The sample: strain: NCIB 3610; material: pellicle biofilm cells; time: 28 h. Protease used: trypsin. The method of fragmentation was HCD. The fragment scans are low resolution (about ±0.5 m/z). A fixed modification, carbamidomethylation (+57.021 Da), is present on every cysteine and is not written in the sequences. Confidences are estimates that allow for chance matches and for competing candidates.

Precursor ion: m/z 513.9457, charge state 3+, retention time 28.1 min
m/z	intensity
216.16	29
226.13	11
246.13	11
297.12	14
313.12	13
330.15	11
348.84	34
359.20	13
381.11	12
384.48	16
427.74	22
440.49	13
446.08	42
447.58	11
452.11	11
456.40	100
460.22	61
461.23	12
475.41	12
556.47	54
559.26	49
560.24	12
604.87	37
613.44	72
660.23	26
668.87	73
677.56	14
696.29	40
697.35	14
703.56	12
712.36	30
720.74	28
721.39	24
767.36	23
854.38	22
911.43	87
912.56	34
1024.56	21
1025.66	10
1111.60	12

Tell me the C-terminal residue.
Arginine (R).

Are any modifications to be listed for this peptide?
No, there is none to report.

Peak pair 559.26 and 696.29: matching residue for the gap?
The two peaks differ by 137.03; this matches histidine (H), residue mass 137.06.

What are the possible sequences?
- VSQNSLGSAHVTLAR | 0.99

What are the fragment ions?
456.40 (y9++) | 911.43 (y9) | 613.44 (y12++) | 460.22 (y4) | 556.47 (y11++) | 559.26 (y5) | 696.29 (y6) | 348.84 (y6++) | 912.56 (y9 13C) | 720.74 (y14++) | 767.36 (y7) | 854.38 (y8) | 427.74 (y8++) | 1024.56 (y10) | 384.48 (y7++) | 297.12 (b3-H2O) | 677.56 (y13++) | 697.35 (y6 13C) | 359.20 (y3) | 1111.60 (y11) | 461.23 (y4 13C) | 560.24 (y5 13C) | 452.11 (y13+++) | 246.13 (y2) | 1025.66 (y10 13C)

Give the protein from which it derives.
UPF0340 protein YwlG (ywlG, P39157), residues 150 to 164.

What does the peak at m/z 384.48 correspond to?
m/z 384.48 is identified as y7++, representing the last 7 residues (AHVTLAR), charge 2+.